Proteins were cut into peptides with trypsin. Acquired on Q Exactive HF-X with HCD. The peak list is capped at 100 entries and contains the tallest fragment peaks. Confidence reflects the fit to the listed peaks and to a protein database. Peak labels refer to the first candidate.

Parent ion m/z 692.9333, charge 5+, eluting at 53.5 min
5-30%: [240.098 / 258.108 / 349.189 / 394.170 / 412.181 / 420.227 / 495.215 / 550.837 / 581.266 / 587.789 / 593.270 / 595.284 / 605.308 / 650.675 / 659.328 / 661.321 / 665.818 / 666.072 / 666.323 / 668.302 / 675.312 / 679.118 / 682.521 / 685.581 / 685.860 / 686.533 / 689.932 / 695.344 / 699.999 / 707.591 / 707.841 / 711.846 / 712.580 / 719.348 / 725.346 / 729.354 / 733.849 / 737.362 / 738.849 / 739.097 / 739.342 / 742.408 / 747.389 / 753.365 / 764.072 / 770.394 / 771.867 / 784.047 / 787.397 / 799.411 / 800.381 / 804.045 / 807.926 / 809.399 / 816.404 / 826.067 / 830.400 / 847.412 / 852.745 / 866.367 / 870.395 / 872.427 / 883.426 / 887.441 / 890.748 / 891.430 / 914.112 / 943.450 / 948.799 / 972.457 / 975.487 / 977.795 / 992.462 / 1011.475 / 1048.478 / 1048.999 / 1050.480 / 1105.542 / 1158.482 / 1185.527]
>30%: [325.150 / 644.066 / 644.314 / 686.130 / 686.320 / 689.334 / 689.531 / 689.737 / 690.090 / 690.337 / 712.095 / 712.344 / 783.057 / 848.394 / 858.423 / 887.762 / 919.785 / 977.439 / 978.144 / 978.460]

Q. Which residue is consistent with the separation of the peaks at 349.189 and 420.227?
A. Spacing 71.038 -> alanine (A), residue mass 71.037.

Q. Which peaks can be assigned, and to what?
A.
| m/z | ion |
|---|---|
| 349.189 | y(3) |
| 420.227 | y(4) |
| 605.308 | y(6) |
| 719.348 | y(7) |
| 848.394 | y(8) |
| 977.439 | y(9) |
| 1048.478 | y(10) |
| 1185.527 | y(11) |
| 593.270 | y(11)++ |
| 595.284 | y(16)+++ |
| 992.462 | y(18)++ |
| 1048.999 | y(19)++ |
| 1105.542 | y(20)++ |
| 737.362 | y(20)+++ |
| 783.057 | y(21)+++ |
| 826.067 | y(22)+++ |
| 858.423 | y(23)+++ |
| 887.441 | y(24)+++ |
| 919.785 | y(25)+++ |
| 948.799 | y(26)+++ |
| 977.795 | y(27)+++ |
| 1011.475 | y(28)+++ |
| 883.426 | y(16)-H2O++ |
| 325.150 | b(3)-NH3 |
| 412.181 | b(4)-NH3 |
| 686.320 | b(7)-H2O |
| 870.395 | b(9)-H2O |
| 830.400 | b(16)-H2O++ |
| 689.334 | parent-H2O^5 |
| 689.531 | parent-NH3^5 |
| 689.737 | parent-NH3^5 isotope |
| 689.932 | parent-NH3^5 2nd isotope |

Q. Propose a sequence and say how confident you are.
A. QVNSTSSPSPEHLLAEDRVLDHAEENNAAMAK, near certain

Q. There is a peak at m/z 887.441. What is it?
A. m/z 887.441 is assigned as y(24)+++, that is, the last 24 residues (SPEHLLAEDRVLDHAEENNAAMAK), charge 3+.